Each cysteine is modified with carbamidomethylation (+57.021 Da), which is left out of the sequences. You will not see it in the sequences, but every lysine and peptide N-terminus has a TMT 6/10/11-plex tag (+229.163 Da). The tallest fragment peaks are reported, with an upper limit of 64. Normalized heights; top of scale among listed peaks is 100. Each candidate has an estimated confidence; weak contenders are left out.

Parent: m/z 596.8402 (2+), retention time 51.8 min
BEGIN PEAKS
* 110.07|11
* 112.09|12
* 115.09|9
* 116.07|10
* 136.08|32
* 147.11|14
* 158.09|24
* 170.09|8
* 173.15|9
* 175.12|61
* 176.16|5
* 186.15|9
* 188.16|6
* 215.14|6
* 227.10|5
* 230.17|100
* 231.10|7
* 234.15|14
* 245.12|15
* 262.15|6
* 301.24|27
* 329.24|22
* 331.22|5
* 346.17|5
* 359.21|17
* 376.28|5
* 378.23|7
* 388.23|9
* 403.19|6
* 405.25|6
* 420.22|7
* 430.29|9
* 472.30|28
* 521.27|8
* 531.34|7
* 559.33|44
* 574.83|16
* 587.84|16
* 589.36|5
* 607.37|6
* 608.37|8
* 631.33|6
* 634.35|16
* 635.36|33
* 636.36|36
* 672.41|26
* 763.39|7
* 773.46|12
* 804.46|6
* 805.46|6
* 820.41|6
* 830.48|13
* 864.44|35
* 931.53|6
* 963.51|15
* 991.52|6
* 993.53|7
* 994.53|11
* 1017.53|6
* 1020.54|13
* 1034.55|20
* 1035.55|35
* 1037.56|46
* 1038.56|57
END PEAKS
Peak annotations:
| m/z | ion |
|---|---|
| 112.09 | immonium R-NH3 |
| 158.09 | y1-NH3 |
| 175.12 | y1 |
| 230.17 | intact tag |
| 245.12 | y2-NH3 |
| 262.15 | y2 |
| 301.24 | a1 |
| 329.24 | b1 |
| 346.17 | y3-NH3 |
| 403.19 | y4-NH3 |
| 420.22 | y4 |
| 430.29 | b2 |
| 521.27 | y5 |
| 531.34 | a3 |
| 559.33 | b3 |
| 587.84 | p-H2O++ |
| 634.35 | y6 |
| 672.41 | b4 |
| 763.39 | y7 |
| 773.46 | b5 |
| 830.48 | b6 |
| 864.44 | y8 |
| 931.53 | b7 |
Assignment: VTELTGTSR (confident, 99%)
Mods: only the fixed ones
Calculated mass: 1191.6662 Da
Precursor mass error: -0.3 ppm
Intensity explained: 46%
Bond coverage: 8 of 8
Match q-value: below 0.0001
Observed mass: 1191.666 Da
Order not fixed by the main ion series: none

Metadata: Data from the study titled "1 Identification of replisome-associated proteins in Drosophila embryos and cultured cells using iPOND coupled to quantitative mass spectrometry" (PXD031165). The analysed material came from Drosophila melanogaster. Enzymatic digestion was performed using trypsin. Peptide fragmentation: HCD.